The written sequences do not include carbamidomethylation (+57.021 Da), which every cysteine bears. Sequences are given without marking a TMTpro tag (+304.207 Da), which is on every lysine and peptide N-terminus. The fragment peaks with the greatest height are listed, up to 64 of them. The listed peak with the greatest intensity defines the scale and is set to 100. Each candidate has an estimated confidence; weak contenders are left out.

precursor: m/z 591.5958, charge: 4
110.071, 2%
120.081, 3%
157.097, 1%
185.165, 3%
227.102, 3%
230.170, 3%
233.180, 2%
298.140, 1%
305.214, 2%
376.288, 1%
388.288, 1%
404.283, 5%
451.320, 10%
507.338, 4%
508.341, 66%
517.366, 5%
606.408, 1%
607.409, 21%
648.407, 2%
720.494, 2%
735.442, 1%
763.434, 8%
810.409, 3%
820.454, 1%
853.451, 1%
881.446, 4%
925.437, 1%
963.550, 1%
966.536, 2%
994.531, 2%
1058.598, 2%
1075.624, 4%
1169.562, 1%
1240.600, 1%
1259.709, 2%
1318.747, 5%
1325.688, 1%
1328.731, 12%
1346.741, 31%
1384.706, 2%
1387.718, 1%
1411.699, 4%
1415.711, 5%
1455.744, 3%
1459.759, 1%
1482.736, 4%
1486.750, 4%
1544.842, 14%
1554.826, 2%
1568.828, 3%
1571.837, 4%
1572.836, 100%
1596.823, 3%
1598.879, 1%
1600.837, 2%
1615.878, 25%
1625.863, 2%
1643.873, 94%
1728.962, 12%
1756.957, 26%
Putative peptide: VLMDGVRPSSPEALVGK
Posterior probability: 99%
Next best: none
Molecular formula: C92[13C]14H181N23[15N]4O30S; Monoisotopic mass: 2362.3539 Da; Precursor mass error: +0.1 ppm; Matched intensity: 86%; Source protein: Complement C3 (C3, P01026); Position in protein: 306-322; Taxon: Rattus norvegicus; Observed mass: 2362.354 Da; Residues the ladder does not order: V6-R7, P8-S9, P11-E12
Peak assignments: int(GV) 157.097, int(PE) 227.102, int(PEA) 298.140, intact tag 305.214, a1 376.288, b1 404.283, y1 451.320, y2 508.341, b2 517.366, y3 607.409, b3 648.407, y4 720.494, a4 735.442, b4 763.434, b5 820.454, b7-NH3 1058.598, b7 1075.624, b9 1259.709, a10 1318.747, b10-H2O 1328.731, b10 1346.741, a12 1544.842, b12-H2O 1554.826, b12 1572.836, a13 1615.878, b13-H2O 1625.863, b13 1643.873, a14 1728.962, b14 1756.957

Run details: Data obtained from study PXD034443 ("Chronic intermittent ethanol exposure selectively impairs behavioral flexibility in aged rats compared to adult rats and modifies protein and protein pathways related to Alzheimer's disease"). The sample analysed here came from Rattus norvegicus. Recorded for this sample: material: hippocampus; time: aged (70 weeks old at start); tmt mix: ethanol gavage and water gavage rats; fraction: 10. Protease used: trypsin. The experiment used Q Exactive HF as its mass spectrometer.